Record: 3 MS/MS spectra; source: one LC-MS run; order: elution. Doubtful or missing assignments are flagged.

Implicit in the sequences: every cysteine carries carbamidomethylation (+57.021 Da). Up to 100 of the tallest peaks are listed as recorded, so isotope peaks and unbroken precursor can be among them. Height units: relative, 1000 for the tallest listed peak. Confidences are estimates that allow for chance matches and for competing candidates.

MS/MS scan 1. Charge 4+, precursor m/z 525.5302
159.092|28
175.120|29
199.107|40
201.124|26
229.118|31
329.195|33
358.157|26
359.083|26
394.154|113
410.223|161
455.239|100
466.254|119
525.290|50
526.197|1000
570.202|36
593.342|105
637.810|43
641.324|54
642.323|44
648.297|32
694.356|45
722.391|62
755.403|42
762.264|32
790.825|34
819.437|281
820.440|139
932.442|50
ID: IDEVAALIAATVHDVDHPGR
Conf.: 80%
Runners-up: LDEVAALIAATVHDVDHPGR - 10%
The I/L forms fit the peaks equally well.
Measured neutral mass: 2098.092 Da
Labelled peaks (top candidate):
175.120 → y1
329.195 → y3
466.254 → y4
932.442 → y8
637.810 → y12++
694.356 → y13++
229.118 → b2
358.157 → b3
201.124 → a2

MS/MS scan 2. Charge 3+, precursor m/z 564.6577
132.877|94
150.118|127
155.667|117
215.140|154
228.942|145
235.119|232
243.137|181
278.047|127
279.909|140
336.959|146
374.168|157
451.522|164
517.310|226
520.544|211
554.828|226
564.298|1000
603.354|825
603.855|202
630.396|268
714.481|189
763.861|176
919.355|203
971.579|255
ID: IELMPHDLITQLLR
Conf.: 90%
Monoisotopic mass: 1690.9440 Da; Precursor error: +4.3 ppm; Intensity explained: 42%; Measured neutral mass: 1690.951 Da; Order taken from the database: I1-E2, L3-M4, D7-I9, T10-R14
Labelled peaks:
630.396 → y5
971.579 → y8
554.828 → y9++
603.354 → y10++
243.137 → b2
215.140 → a2
235.119 → internal PH
603.855 → y10++ iso1

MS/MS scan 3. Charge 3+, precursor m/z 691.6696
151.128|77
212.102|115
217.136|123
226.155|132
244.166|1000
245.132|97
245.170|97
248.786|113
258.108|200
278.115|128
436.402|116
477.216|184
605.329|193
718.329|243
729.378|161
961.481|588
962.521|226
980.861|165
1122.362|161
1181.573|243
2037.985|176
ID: ADAIYNMIGYPNFIMDPK
Conf.: 60%
Measured neutral mass: 2071.987 Da
Labelled peaks:
244.166 → y2
961.481 → y8
1181.573 → y10
258.108 → b3
226.155 → y2-H2O
212.102 → internal PN
217.136 → internal MI-CO
245.132 → internal MI
278.115 → internal YN
245.170 → y2 iso1

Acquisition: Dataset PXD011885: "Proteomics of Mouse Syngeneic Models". Sample species: Mus musculus. Recorded for this sample: strain: RENCA; tumor type: renal cancer; extract: membrane-enriched fraction. Proteins were cut into peptides with trypsin. The peptide ions were fragmented by HCD; the mass spectrometer was Q Exactive.